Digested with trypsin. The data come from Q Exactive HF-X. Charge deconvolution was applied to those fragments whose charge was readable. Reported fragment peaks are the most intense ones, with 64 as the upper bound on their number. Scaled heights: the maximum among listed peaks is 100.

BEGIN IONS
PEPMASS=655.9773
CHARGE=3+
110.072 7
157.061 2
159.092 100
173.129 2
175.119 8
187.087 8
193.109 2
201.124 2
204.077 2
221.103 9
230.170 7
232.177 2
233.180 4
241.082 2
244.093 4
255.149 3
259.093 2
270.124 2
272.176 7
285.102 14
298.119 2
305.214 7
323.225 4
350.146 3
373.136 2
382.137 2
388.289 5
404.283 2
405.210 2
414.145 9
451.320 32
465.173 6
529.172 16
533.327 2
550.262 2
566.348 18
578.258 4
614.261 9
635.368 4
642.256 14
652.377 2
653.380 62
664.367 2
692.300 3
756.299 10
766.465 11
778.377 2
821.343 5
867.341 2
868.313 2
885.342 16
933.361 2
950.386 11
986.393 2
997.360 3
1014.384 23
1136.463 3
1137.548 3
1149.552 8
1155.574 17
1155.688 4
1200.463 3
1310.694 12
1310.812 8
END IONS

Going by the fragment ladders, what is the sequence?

Precursor m/z = 655.9773, charge = 3+, neutral mass = 1964.910 Da.

y ions, from the C-terminus, starting at water plus a proton (19.018):
y1 451.320: +432.302 = K(+304.21)
y2 566.348: +115.028 = D
y3 653.380: +87.032 = S
y4 766.465: +113.085 = L/I
How far from the last y ion to MH+? 1199.45 = a gap (residues unknown)

b-ion series, N-terminus onward, starting at 1.007 (a proton):
b2 285.102: +284.095 = possibly H + M(+15.99)
b3 414.145: +129.043 = E
b4 529.172: +115.027 = D
b5 642.256: +113.084 = L/I
b6 756.299: +114.043 = N
b7 885.342: +129.043 = E
b8 1014.384: +129.042 = E
b9 1200.463: +186.079 = W

From these steps alone: (284.095 Da)EDLNEEWLSDK(tmtpro). L is written for L/I.

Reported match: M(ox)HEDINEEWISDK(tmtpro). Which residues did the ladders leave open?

M(ox)H accounts for the 284.095 gap (calc. 284.094).
The peptide's calculated mass is 1964.911 Da.

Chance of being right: 90%
Next best: MH(ox)EDINEEWISDK(tmtpro) [10%]
Peak assignments, assuming the first: imm. W = 159.092 | y3 = 653.380 | y1 = 451.320 | b8 = 1014.384 | y2 = 566.348 | b4 = 529.172 | b7 = 885.342 | b2 = 285.102 | b5 = 642.256 | y4 = 766.465 | b8-CH4SO = 950.386 | b6 = 756.299 | b2-CH4SO = 221.103 | b3 = 414.145 | a5 = 614.261 | imm. H = 110.072 | cleaved tag = 305.214 | b4-CH4SO = 465.173 | b7-CH4SO = 821.343 | b5-CH4SO = 578.258 | int NE = 244.093 | y3-H2O = 635.368 | b3-CH4SO = 350.146 | b6-CH4SO = 692.300 | b9-CH4SO = 1136.463 | b8-NH3 = 997.360 | b9 = 1200.463 | a8 = 986.393 | b7-NH3 = 868.313 | int EE-H2O = 241.082 | int IS-CO = 173.129 | int HED = 382.137 | int EE = 259.093 | int IS = 201.124 | int NEE = 373.136